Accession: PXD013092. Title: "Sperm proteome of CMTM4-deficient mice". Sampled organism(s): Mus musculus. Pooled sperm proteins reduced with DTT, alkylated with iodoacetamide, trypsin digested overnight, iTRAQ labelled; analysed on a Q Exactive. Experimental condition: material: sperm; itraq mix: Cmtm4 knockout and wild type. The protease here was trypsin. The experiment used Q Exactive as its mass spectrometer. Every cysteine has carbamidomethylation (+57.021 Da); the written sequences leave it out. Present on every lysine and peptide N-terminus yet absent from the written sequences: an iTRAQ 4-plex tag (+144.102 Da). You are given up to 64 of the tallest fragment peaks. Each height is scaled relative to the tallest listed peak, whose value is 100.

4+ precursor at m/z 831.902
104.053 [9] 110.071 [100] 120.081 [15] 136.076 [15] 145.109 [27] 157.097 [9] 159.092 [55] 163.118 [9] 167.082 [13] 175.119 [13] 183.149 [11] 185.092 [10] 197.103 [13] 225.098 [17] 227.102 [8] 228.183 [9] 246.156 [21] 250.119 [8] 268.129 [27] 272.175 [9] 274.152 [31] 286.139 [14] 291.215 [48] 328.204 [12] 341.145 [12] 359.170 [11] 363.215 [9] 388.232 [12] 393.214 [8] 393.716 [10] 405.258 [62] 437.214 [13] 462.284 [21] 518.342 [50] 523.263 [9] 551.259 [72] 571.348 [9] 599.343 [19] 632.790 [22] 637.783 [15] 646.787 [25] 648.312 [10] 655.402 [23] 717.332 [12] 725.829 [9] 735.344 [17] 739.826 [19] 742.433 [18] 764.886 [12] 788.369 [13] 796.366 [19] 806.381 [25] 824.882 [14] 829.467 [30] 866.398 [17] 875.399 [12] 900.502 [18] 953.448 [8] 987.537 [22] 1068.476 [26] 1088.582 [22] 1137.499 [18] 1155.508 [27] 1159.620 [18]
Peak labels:
mz,ion
291.215,y1 +K
405.258,y2 +N
518.342,y3 +L
655.402,y4 +H
328.204,y4++
742.433,y5 +S
829.467,y6 +S
900.502,y7 +A
987.537,y8 +S
1088.582,y9 +T
1159.620,y10 +A
274.152,b1 +E
437.214,b2 +Y
551.259,b3 +N
648.312,b4 +P
735.344,b5 +S
806.381,b6 +A
953.448,b7 +F
1068.476,b8 +D
1155.508,b9 +S
646.787,b10++ +H
739.826,b11++ +W
796.366,b12++ +L
824.882,b13++ +G
875.399,b14++ +T
388.232,y2-NH3
717.332,b5-H2O
788.369,b6-H2O
1137.499,b9-H2O
637.783,b10-H2O++
866.398,b14-H2O++
246.156,a1
523.263,a3
157.097,int PS-CO
167.082,int PS-H2O
185.092,int PS
197.103,int SH-CO
225.098,int SH
268.129,int TPS-H2O
286.139,int TPS
104.053,M immonium
110.071,H immonium
120.081,F immonium
136.076,Y immonium
159.092,W immonium
145.109,tag ion
Possible identities:
#1 EYNPSAFDSHWLGTPSTMATSASSHLNK (confidence 99%)
Modifications: only the fixed ones | Molecular formula: C140[13C]6H218N38[15N]2O47S | Bonds covered: 24 of 27 | Taxon: Mus musculus | Neutral mass: 3323.579 Da | Order not fixed by the main ion series: P15-M18